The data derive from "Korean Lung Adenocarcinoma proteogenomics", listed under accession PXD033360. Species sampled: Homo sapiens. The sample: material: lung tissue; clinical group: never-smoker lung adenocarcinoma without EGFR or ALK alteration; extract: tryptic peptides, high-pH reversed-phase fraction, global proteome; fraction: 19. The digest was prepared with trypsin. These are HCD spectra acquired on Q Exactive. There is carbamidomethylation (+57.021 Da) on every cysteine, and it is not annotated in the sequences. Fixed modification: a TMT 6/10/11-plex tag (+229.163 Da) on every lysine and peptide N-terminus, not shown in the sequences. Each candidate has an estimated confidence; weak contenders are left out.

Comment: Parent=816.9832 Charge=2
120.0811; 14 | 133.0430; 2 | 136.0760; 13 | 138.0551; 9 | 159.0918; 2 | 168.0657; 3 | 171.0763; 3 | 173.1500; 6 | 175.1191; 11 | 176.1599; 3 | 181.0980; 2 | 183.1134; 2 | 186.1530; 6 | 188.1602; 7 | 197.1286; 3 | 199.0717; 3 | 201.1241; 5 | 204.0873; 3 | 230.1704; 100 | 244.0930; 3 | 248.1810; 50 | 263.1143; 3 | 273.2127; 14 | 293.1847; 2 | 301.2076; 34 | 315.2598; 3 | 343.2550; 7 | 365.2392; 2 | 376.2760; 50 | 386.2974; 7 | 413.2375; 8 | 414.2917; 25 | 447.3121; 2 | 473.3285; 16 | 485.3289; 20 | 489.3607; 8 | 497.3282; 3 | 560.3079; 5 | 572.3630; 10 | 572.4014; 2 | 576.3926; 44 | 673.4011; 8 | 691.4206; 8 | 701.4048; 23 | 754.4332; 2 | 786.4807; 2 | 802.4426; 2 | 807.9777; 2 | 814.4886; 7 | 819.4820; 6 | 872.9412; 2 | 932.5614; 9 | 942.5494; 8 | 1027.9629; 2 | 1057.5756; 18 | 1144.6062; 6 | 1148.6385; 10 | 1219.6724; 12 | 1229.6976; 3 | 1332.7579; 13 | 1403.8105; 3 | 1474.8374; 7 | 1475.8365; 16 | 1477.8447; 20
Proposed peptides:
1. ALASQ[+0.9840]LQDSLK (99%)
PTMs: deamidation on Q5
Peak assignments: 376.28 = y(1), 489.36 = y(2), 576.39 = y(3), 691.42 = y(4), 819.48 = y(5), 932.56 = y(6), 1148.64 = y(8), 1219.67 = y(9), 1332.76 = y(10), 301.21 = b(1), 414.29 = b(2), 485.33 = b(3), 572.36 = b(4), 701.40 = b(5), 814.49 = b(6), 942.55 = b(7), 1057.58 = b(8), 1144.61 = b(9), 273.21 = a(1), 386.30 = a(2), 807.98 = p-H2O++, 183.11 = internal SL-H2O, 201.12 = internal SL, 244.09 = internal QD, 230.17 = tag ion